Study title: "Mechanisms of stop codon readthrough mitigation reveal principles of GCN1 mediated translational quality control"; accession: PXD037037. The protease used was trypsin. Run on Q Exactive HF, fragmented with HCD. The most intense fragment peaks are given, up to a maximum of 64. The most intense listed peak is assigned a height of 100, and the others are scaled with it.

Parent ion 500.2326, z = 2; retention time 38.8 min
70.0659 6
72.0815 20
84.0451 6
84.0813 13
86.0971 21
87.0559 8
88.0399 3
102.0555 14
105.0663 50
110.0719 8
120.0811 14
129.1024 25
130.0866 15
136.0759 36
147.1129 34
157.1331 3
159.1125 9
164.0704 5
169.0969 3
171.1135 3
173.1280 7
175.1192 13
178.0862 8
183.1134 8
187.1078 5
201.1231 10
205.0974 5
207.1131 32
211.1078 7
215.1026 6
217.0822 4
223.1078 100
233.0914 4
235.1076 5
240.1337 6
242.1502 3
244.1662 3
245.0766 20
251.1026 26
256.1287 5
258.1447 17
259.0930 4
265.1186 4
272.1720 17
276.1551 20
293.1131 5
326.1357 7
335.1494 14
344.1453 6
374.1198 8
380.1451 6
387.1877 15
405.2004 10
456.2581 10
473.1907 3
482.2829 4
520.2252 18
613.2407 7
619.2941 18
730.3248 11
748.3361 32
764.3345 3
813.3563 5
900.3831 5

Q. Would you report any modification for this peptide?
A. Reportable modification: yes; carbamidomethylation on C7.

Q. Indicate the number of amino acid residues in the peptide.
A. It contains 8 residues.

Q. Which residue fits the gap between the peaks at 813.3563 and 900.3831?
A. Observed 87.0268, residue mass 87.0320, matched to serine (S).

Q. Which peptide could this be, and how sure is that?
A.
* VSSLYDC[+57.0215]R	99%

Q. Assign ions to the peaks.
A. 175.1192: y1, 335.1494: y2, 613.2407: y4, 813.3563: y6, 900.3831: y7, 187.1078: b2, 169.0969: b2-H2O, 256.1287: b3-H2O, 159.1125: a2, 72.0815: imm(V), 86.0971: imm(L/I), 88.0399: imm(D), 136.0759: imm(Y)

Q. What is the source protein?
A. WD_REPEATS_REGION domain-containing protein (CELE_F46C5.9, G5EFD7, Caenorhabditis elegans), residues 233 to 240.

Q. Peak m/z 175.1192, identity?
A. m/z 175.1192, ion y1, the last residue (R), charge 1+.